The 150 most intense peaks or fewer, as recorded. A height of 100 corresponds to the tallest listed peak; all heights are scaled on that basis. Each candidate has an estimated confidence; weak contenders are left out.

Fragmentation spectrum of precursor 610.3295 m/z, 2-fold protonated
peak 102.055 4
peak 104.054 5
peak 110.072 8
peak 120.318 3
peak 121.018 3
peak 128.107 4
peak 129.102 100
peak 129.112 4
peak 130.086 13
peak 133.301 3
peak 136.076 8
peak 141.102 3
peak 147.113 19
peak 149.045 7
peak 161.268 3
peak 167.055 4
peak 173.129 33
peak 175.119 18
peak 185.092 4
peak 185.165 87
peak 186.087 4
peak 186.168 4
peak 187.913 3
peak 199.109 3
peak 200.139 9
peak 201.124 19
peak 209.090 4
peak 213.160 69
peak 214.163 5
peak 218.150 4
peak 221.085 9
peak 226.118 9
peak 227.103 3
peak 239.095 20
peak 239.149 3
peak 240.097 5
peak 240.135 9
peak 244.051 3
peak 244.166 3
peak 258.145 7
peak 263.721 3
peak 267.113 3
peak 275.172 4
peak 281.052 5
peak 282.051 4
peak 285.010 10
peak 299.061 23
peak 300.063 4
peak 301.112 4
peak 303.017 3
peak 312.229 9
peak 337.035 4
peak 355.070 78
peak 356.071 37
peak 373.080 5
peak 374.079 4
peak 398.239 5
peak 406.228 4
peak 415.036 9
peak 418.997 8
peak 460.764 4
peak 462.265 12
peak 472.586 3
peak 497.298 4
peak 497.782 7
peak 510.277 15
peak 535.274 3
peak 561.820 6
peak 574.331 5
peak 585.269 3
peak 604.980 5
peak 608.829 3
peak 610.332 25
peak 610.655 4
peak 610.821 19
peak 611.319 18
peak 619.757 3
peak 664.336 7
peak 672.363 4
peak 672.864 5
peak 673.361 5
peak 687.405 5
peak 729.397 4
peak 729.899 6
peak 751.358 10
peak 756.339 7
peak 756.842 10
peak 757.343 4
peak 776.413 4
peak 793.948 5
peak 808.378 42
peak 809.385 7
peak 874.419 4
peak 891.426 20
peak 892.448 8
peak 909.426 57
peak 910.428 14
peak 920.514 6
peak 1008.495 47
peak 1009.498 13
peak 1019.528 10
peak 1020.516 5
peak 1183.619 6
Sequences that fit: {"SLKDLQESTAK": 0.90}
Modified residues: none; Molecular formula: C51H90N14O20; Calculated mass: 1218.6456 Da; Mass error: -0.9 ppm; Share of listed intensity explained: 24%; Bonds covered: 7 of 10; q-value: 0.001; Neutral mass: 1218.644 Da; Residues the ladder does not order: S1-L2, L5-Q6, S8-T9
Peak labels:
- 147.113: y1+
- 218.150: y2+
- 406.228: y4+
- 535.274: y5+
- 776.413: y7+
- 891.426: y8+
- 1019.528: y9+
- 510.277: y9++
- 201.124: b2+
- 129.102: y1-H2O+
- 130.086: y1-NH3+
- 200.139: y2-H2O+
- 874.419: y8-NH3+
- 173.129: a2+
- 610.332: precursor++
- 102.055: imm. E

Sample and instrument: The biological material was derived from Mus musculus. Sample conditions: strain: E14 mouse embryonic stem cells; material: cell lysate; genotype: stable expression of human PADI4; extract: cyclic peptide pull-down. The digesting enzyme was trypsin. Spectra were acquired by HCD fragmentation; the instrument was Q Exactive.